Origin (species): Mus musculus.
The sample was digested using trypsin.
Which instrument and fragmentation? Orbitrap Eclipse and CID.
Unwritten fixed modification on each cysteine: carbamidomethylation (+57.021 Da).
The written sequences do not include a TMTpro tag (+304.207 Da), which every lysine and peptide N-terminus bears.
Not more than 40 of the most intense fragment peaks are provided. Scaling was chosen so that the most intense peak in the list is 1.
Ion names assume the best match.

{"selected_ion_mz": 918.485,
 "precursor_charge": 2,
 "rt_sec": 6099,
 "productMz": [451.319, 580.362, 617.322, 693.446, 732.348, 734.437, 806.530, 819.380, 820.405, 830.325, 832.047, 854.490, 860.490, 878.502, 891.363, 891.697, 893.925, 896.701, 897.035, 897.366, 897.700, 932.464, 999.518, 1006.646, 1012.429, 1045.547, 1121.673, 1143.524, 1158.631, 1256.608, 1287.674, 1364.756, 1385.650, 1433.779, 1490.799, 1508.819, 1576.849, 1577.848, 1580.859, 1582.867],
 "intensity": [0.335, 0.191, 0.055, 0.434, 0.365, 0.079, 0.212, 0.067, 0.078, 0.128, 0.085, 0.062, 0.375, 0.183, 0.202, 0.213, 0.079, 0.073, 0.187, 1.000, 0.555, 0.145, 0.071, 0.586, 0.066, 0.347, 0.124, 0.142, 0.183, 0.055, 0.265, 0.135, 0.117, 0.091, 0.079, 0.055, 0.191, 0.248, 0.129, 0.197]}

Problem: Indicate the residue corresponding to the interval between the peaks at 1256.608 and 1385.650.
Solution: The residue matching the gap of 129.042 is glutamate (E), residue mass 129.043.

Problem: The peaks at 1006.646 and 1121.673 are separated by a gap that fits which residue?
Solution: The observed gap, 115.027, agrees with the residue mass of aspartate (D), 115.027.

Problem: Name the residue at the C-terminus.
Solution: K, that is, lysine.

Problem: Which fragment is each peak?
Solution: [(451.319, "y1"), (580.362, "y2"), (617.322, "b3-H3PO4"), (693.446, "y3"), (732.348, "b4-H3PO4"), (806.530, "y4"), (819.380, "b5-H3PO4"), (830.325, "b4"), (932.464, "b6-H3PO4"), (1006.646, "y6"), (1012.429, "b6-H2O"), (1045.547, "b7-H3PO4"), (1121.673, "y7"), (1143.524, "b7"), (1158.631, "b8-H3PO4"), (1256.608, "b8"), (1287.674, "b9-H3PO4"), (1364.756, "y9"), (1385.650, "b9")]

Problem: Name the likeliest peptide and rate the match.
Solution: S[+79.9663]NEDSLILEK
Match probability: 99%

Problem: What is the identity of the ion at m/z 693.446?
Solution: Identity of m/z 693.446: y3 - the last 3 residues (LEK), charge 1+.